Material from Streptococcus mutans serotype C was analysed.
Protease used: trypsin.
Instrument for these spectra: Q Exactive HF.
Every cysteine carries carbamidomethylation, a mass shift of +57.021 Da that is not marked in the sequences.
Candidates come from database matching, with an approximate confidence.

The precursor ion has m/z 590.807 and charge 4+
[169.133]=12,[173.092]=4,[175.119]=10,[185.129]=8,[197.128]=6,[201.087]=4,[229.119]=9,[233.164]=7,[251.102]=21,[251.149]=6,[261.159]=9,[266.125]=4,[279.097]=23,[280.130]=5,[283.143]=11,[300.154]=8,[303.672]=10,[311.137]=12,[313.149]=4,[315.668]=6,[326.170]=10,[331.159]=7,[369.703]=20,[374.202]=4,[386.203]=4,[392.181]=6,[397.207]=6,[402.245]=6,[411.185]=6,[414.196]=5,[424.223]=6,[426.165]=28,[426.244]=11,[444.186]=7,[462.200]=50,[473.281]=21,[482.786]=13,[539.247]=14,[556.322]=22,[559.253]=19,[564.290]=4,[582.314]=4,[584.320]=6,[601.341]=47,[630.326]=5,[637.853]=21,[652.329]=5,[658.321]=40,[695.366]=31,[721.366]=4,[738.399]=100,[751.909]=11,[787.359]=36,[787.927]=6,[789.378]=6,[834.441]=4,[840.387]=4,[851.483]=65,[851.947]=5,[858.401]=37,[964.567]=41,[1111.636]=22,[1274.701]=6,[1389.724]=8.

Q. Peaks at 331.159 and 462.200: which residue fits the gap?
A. Measured gap 131.041 versus residue mass 131.040: a match to methionine (M).

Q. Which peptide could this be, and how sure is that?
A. KSDMPVEAIDYFLLHQANIR (confident, 99%)

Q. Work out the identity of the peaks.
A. [(175.119, "y1"), (402.245, "y3"), (473.281, "y4"), (601.341, "y5"), (738.399, "y6"), (369.703, "y6^2"), (851.483, "y7"), (426.244, "y7^2"), (964.567, "y8"), (482.786, "y8^2"), (1111.636, "y9"), (556.322, "y9^2"), (1274.701, "y10"), (637.853, "y10^2"), (1389.724, "y11"), (695.366, "y11^2"), (751.909, "y12^2"), (851.947, "y14^2"), (331.159, "b3"), (462.200, "b4"), (559.253, "b5"), (280.130, "b5^2"), (658.321, "b6"), (787.359, "b7"), (858.401, "b8"), (721.366, "y6-NH3"), (313.149, "b3-H2O"), (444.186, "b4-H2O"), (840.387, "b8-H2O"), (630.326, "a6"), (169.133, "internal-PV-CO"), (173.092, "internal-EA-CO"), (185.129, "internal-AI"), (197.128, "internal-PV"), (201.087, "internal-EA"), (229.119, "internal-VE"), (233.164, "internal-FL-CO"), (251.102, "internal-DY-CO"), (251.149, "internal-LH"), (261.159, "internal-FL"), (266.125, "internal-HQ"), (279.097, "internal-DY"), (283.143, "internal-YF-CO"), (300.154, "internal-VEA"), (311.137, "internal-YF"), (326.170, "internal-PVE"), (392.181, "internal-IDY"), (397.207, "internal-PVEA"), (424.223, "internal-YFL"), (426.165, "internal-DYF"), (539.247, "internal-IDYF")]

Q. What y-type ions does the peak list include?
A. y1, y3, y4, y5, y6, y7, y8, y9, y10, y11, y12 and y14.

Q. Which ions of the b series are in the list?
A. b3, b4, b5, b6, b7 and b8.

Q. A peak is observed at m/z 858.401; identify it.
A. The peak at m/z 858.401 is the ion b8, which here means the first 8 residues (KSDMPVEA), charge 1+.